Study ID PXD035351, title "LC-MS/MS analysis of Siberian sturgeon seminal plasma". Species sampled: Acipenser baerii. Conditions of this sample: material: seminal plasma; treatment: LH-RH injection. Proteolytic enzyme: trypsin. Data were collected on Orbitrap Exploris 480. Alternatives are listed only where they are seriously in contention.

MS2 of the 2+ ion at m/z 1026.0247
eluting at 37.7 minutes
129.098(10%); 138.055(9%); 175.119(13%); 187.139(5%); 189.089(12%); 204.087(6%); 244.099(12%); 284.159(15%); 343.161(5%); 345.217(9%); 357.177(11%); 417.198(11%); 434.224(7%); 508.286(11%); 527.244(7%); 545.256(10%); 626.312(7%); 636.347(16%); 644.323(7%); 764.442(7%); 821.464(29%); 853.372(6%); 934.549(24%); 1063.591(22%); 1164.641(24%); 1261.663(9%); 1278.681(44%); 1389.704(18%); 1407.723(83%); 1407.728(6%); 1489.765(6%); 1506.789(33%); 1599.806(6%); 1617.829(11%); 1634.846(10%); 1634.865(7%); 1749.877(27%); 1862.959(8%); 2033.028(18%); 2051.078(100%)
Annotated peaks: nothing assigned
Candidate: no reliable match
Measured neutral mass: 2050.035 Da